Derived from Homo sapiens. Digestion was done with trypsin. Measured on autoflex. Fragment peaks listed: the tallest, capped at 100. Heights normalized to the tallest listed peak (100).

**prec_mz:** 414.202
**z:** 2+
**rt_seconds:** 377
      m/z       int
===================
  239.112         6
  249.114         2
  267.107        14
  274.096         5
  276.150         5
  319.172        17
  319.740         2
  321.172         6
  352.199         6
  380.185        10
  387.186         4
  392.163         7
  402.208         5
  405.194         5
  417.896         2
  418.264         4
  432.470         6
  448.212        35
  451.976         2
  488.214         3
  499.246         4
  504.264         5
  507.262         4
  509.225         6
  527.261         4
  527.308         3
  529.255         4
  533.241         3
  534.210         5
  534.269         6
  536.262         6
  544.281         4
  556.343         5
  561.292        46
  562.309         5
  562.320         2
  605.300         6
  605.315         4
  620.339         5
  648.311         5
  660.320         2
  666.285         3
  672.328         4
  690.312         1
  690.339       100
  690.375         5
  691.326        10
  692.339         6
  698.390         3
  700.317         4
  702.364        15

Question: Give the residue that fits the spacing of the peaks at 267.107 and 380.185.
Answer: Difference 113.078, in line with leucine or isoleucine (L/I) (residue mass 113.084).

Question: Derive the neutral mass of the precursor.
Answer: 826.389 Da, obtained as 2 × (m/z − 1.00728).

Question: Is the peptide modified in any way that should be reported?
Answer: Nope.

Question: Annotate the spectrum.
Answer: 319.172 = y3, 448.212 = y4, 561.292 = y5, 690.339 = y6, 267.107 = b2, 380.185 = b3, 509.225 = b4, 544.281 = y5-NH3, 672.328 = y6-H2O, 239.112 = a2, 352.199 = a3, 405.194 = parent-H2O²⁺, 387.186 = internal IESG

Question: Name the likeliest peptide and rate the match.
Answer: HEIESGR (confident, 99%)

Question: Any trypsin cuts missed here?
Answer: It has none.

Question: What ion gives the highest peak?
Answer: The signal at m/z 690.339 is annotated y6: the last 6 residues (EIESGR), charge 1+.

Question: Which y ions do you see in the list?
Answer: y3, y4, y5 and y6.

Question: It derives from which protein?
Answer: GTP-binding protein 1 (GTPBP1, O00178), residues 201 to 207.